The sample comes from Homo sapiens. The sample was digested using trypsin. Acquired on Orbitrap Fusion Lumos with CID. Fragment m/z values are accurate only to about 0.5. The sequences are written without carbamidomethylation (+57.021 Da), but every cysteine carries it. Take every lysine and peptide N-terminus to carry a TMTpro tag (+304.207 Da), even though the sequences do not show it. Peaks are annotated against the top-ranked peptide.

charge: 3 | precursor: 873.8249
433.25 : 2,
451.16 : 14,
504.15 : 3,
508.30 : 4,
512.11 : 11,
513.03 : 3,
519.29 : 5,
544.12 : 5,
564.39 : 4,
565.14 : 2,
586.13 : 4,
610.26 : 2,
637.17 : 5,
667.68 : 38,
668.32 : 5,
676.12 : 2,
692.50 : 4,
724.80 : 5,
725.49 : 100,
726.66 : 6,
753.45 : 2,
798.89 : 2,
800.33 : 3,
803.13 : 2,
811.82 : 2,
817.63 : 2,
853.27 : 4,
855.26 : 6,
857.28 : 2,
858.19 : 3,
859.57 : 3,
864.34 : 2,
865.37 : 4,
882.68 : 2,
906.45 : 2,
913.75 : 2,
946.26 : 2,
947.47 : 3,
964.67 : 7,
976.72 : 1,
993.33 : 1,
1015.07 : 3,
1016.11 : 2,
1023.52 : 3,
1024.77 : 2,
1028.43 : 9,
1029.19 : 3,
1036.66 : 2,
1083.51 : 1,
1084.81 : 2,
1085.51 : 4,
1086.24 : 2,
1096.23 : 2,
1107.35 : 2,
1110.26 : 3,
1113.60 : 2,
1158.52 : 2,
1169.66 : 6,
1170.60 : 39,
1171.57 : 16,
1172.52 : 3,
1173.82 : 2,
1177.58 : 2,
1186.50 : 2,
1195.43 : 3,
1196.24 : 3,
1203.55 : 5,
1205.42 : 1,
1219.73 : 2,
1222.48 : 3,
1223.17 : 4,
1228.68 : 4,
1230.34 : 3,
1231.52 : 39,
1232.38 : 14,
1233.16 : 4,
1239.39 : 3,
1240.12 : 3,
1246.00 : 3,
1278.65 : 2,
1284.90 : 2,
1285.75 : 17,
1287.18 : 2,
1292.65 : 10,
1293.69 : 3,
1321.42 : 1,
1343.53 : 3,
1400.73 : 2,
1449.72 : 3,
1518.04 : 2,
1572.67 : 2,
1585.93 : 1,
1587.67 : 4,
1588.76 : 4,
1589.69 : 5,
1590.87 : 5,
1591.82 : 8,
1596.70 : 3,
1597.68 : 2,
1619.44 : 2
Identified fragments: 451.16: y1; 564.39: y2; 1170.60: y7; 1285.75: y8; 1400.73: y9; 1596.70: y11; 1015.07: y12++; 504.15: b3; 1023.52: b5; 512.11: b5++; 667.68: b8++; 1449.72: b9; 725.49: b9++; 964.67: b13++; 1028.43: b14++; 1171.57: y7 13C; 1597.68: y11 13C
Hits:
#1 GAASKPVDDPSMYQLK (very strong)
Formula: C98[13C]21H194N22[15N]6O34S; Calculated mass: 2618.4560 Da; Mass error: -1.2 ppm; Explained intensity: 48%; Backbone bonds with an ion: 9 of 15; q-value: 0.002; Stretches of unproven order: G1-A3, P6-V7, P10-Y13